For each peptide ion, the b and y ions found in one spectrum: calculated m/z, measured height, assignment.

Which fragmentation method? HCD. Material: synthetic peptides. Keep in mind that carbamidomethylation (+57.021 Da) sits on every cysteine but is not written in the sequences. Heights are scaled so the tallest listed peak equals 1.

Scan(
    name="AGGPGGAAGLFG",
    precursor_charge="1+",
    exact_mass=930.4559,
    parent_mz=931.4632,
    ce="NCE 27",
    data=[(223.108, 0.040, "y2"), (283.140, 0.130, "b4"), (340.162, 0.120, "b5"), (397.183, 0.260, "b6"), (464.250, 0.050, "y5"), (468.220, 0.760, "b7"), (535.287, 0.070, "y6"), (539.257, 0.540, "b8"), (592.309, 0.040, "y7"), (596.279, 0.290, "b9"), (709.363, 1.000, "b10"), (746.383, 0.340, "y9"), (803.405, 0.290, "y10"), (856.431, 0.500, "b11"), (860.426, 0.030, "y11")]
)

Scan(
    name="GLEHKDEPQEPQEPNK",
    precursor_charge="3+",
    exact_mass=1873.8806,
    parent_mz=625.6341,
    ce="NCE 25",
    data=[(147.113, 0.030, "y1"), (171.113, 0.080, "b2"), (300.155, 0.020, "b3"), (356.685, 0.290, "y6^2"), (358.208, 0.190, "y3"), (405.193, 0.030, "b7^2"), (437.214, 0.040, "b4"), (453.719, 0.070, "b8^2"), (487.251, 0.040, "y4"), (517.749, 0.240, "b9^2"), (533.762, 0.310, "y9^2"), (582.270, 1.000, "b10^2"), (615.310, 0.030, "y5"), (630.796, 0.030, "b11^2"), (680.336, 0.030, "b6"), (694.826, 0.050, "b12^2"), (712.362, 0.840, "y6"), (719.844, 0.090, "y12^2"), (759.347, 0.300, "b13^2"), (788.374, 0.270, "y13^2"), (809.379, 0.200, "b7"), (841.405, 0.210, "y7"), (852.895, 0.230, "y14^2"), (864.895, 0.060, "b15^2"), (969.464, 0.040, "y8"), (1034.490, 0.030, "b9"), (1066.516, 0.030, "y9"), (1163.533, 0.120, "b10")]
)

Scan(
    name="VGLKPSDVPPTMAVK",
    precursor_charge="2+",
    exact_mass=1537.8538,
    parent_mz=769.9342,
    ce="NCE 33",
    data=[(147.113, 0.240, "y1"), (157.097, 0.070, "b2"), (246.181, 0.060, "y2"), (270.181, 0.080, "b3"), (317.218, 0.090, "y3"), (447.258, 0.070, "b9^2"), (448.259, 0.050, "y4"), (571.300, 0.050, "y11^2"), (635.347, 0.120, "y12^2"), (646.359, 0.060, "y6"), (743.412, 0.940, "y7"), (796.456, 0.190, "b8"), (842.480, 0.180, "y8"), (957.507, 0.060, "y9"), (1044.539, 0.060, "y10"), (1091.609, 0.070, "b11"), (1141.592, 1.000, "y11"), (1293.687, 0.090, "b13")]
)

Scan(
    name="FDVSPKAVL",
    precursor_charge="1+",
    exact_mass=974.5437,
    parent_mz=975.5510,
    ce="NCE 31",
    data=[(263.103, 0.170, "b2"), (362.171, 0.110, "b3"), (430.302, 0.120, "y4"), (449.203, 0.150, "b4"), (527.355, 1.000, "y5"), (546.256, 0.070, "b5"), (614.387, 0.160, "y6"), (674.351, 0.110, "b6"), (713.456, 0.110, "y7"), (745.388, 0.780, "b7"), (844.456, 0.550, "b8")]
)

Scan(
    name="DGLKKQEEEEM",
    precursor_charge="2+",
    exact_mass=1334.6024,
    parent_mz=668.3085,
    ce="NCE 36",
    data=[(150.058, 1.000, "y1"), (173.056, 0.171, "b2"), (279.101, 0.146, "y2"), (286.140, 0.195, "b3"), (335.698, 0.061, "b6^2"), (400.219, 0.073, "b7^2"), (408.144, 0.037, "y3"), (414.235, 0.037, "b4"), (464.740, 0.171, "b8^2"), (525.742, 0.073, "y8^2"), (529.262, 0.305, "b9^2"), (542.330, 0.110, "b5"), (582.284, 0.037, "y9^2"), (593.783, 0.317, "b10^2"), (610.795, 0.159, "y10^2"), (670.388, 0.171, "b6"), (799.431, 0.134, "b7"), (922.382, 0.110, "y7"), (928.473, 0.110, "b8"), (1050.477, 0.085, "y8"), (1057.516, 0.098, "b9"), (1186.559, 0.037, "b10")]
)

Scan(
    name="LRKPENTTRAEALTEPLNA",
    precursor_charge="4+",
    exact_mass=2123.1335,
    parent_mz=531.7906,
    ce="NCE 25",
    data=[(204.098, 0.280, "y2"), (414.235, 0.030, "y4"), (456.585, 0.010, "b12^3"), (494.279, 0.080, "b13^3"), (527.962, 0.200, "b14^3"), (570.976, 1.000, "b15^3"), (603.327, 0.280, "b16^3"), (641.022, 0.030, "b17^3"), (684.373, 0.030, "b12^2"), (740.915, 0.120, "b13^2"), (791.439, 0.090, "b14^2"), (855.960, 0.450, "b15^2")]
)

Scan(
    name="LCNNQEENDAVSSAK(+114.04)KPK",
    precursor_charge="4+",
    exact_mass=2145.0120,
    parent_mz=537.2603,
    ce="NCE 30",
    data=[(147.113, 0.060, "y1"), (244.166, 0.260, "y2"), (274.122, 0.250, "b2"), (343.221, 0.030, "y5^2"), (372.261, 0.100, "y3"), (386.737, 0.070, "y6^2"), (388.165, 0.140, "b3"), (430.253, 0.490, "y7^2"), (479.788, 0.400, "y8^2"), (502.208, 0.300, "b4"), (515.306, 0.510, "y9^2"), (572.820, 0.480, "y10^2"), (614.398, 0.100, "y4"), (629.841, 1.000, "y11^2"), (630.266, 0.150, "b5"), (667.309, 0.030, "b17^3"), (694.362, 0.910, "y12^2"), (758.884, 0.500, "y13^2"), (772.468, 0.210, "y6"), (859.500, 0.720, "y7"), (958.568, 0.180, "y8"), (1029.605, 0.040, "y9"), (1144.632, 0.030, "y10")]
)

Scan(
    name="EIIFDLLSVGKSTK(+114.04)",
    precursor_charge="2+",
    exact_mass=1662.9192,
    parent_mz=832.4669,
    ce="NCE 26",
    data=[(243.134, 0.300, "b2"), (261.156, 0.310, "y1"), (356.218, 0.220, "b3"), (362.203, 0.140, "y2"), (449.235, 0.160, "y3"), (503.286, 0.050, "b4"), (577.330, 0.150, "y4"), (618.313, 0.270, "b5"), (634.352, 0.770, "y5"), (654.862, 0.100, "y11^2"), (702.393, 0.030, "b13^2"), (711.404, 0.210, "y12^2"), (731.397, 0.400, "b6"), (733.420, 0.320, "y6"), (767.946, 0.010, "y13^2"), (820.452, 1.000, "y7"), (844.482, 0.240, "b7"), (931.513, 0.070, "b8"), (933.536, 0.440, "y8"), (1030.582, 0.030, "b9"), (1046.620, 0.170, "y9"), (1087.603, 0.020, "b10"), (1161.647, 0.220, "y10"), (1215.698, 0.020, "b11"), (1302.730, 0.040, "b12"), (1308.716, 0.270, "y11"), (1403.778, 0.090, "b13"), (1421.800, 0.060, "y12")]
)

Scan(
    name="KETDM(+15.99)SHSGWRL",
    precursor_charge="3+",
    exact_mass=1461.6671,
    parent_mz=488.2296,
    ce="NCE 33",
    data=[(132.102, 1.000, "y1"), (258.145, 0.050, "b2"), (288.203, 0.070, "y2"), (378.201, 0.210, "y6^2"), (421.717, 0.080, "y7^2"), (466.693, 0.020, "b8^2"), (474.219, 0.060, "b4"), (474.282, 0.040, "y3"), (495.235, 0.150, "y8^2"), (531.304, 0.290, "y4"), (552.748, 0.090, "y9^2"), (603.272, 0.260, "y10^2"), (618.336, 0.600, "y5"), (667.793, 0.190, "y11^2"), (708.287, 0.030, "b6"), (755.395, 0.120, "y6"), (842.427, 0.120, "y7")]
)

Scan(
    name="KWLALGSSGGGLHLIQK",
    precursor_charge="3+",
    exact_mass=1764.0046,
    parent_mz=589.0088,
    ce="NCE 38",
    data=[(147.113, 1.000, "y1"), (275.171, 0.303, "y2"), (315.182, 0.212, "b2"), (319.703, 0.242, "y5^2"), (388.255, 0.303, "y3"), (428.266, 0.121, "b3"), (461.777, 0.121, "y9^2"), (499.303, 0.394, "b4"), (501.340, 0.424, "y4"), (505.293, 0.242, "y10^2"), (548.809, 0.212, "y11^2"), (577.320, 0.212, "y12^2"), (612.387, 0.212, "b5"), (632.844, 0.212, "b13^2"), (633.862, 0.273, "y13^2"), (638.398, 0.515, "y5"), (669.408, 0.242, "b6"), (756.440, 0.121, "b7"), (808.504, 0.061, "y7"), (865.525, 0.121, "y8"), (922.547, 0.455, "y9"), (1009.579, 0.303, "y10"), (1096.611, 0.091, "y11"), (1127.621, 0.091, "b12"), (1153.632, 0.575, "y12")]
)

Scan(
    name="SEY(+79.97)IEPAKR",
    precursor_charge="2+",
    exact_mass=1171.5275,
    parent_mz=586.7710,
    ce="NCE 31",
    data=[(175.119, 0.170, "y1"), (217.082, 0.290, "b2"), (303.214, 0.030, "y2"), (374.251, 0.050, "y3"), (460.112, 0.640, "b3"), (471.304, 1.000, "y4"), (478.734, 0.320, "y7^2"), (543.255, 0.100, "y8^2"), (573.196, 0.140, "b4"), (600.346, 0.430, "y5"), (702.238, 0.070, "b5"), (713.430, 0.360, "y6"), (956.460, 0.450, "y7")]
)

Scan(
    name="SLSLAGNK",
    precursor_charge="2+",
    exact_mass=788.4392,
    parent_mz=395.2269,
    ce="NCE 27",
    data=[(147.113, 0.020, "y1"), (201.123, 0.300, "b2"), (261.156, 0.040, "y2"), (288.155, 0.040, "b3"), (318.177, 0.100, "y3"), (389.214, 0.250, "y4"), (502.298, 0.110, "y5"), (589.330, 1.000, "y6"), (702.414, 0.020, "y7")]
)

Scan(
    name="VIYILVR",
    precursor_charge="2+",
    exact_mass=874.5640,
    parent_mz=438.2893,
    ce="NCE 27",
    data=[(175.119, 0.040, "y1"), (213.160, 0.180, "b2"), (274.187, 0.020, "y2"), (332.213, 0.010, "y5^2"), (376.223, 0.030, "b3"), (387.271, 0.130, "y3"), (500.355, 0.150, "y4"), (663.419, 1.000, "y5"), (776.503, 0.080, "y6")]
)